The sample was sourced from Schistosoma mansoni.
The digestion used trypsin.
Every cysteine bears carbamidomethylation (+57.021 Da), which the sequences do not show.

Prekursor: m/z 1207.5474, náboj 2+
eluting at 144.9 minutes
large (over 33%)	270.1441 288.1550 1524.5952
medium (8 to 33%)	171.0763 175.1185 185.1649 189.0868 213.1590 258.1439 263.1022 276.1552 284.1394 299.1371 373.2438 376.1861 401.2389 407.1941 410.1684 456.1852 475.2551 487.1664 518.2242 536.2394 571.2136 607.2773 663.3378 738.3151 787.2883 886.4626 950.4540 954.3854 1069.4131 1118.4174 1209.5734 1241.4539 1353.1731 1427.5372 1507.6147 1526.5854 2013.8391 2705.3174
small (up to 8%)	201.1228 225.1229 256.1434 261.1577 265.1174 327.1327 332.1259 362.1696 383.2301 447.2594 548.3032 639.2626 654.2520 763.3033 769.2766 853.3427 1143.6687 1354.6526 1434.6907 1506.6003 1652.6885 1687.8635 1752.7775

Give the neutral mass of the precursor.
2413.080 Da. Working: subtract the proton mass 1.00728 from the m/z, then multiply by 2.

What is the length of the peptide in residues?
The peptide has 21 residues.

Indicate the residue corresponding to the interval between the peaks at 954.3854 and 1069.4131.
The spacing of 115.0277 matches aspartate (D), whose residue mass is 115.0269.

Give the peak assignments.
276.16 (y2); 407.19 (y3); 536.24 (y4); 607.28 (y5); 738.32 (y6); 853.34 (y7); 954.39 (y8); 1069.41 (y9); 1241.45 (y11); 1427.54 (y12); 1524.60 (y13); 1652.69 (y14); 2013.84 (y17); 189.09 (b2); 288.16 (b3); 401.24 (b4); 548.30 (b5); 663.34 (b6); 258.14 (y2-H2O); 518.22 (y4-H2O); 1506.60 (y13-H2O); 171.08 (b2-H2O); 270.14 (b3-H2O); 383.23 (b4-H2O); 373.24 (a4); 185.16 (internal VI-CO); 201.12 (internal TV); 213.16 (internal VI); 256.14 (internal PW-CO); 261.16 (internal IF); 263.10 (internal FD); 284.14 (internal PW); 332.13 (internal MAE); 362.17 (internal FDV); 376.19 (internal IFD); 456.19 (internal PWGD); 475.26 (internal VIFD); 571.21 (internal PWGDD); 1507.61 (y13-H2O iso1)

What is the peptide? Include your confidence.
STVIFDVKPWGDDTDMAEMEK, probability 0.99

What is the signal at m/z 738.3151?
That's y6 at m/z 738.3151, in other words the last 6 residues (MAEMEK), charge 1+.

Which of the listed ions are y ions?
y2, y3, y4, y5, y6, y7, y8, y9, y11, y12, y13, y14 and y17.

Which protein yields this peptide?
Elongation factor 1-beta, putative (A0A3Q0KDY8), residues 129 to 149.

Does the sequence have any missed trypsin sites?
It has none.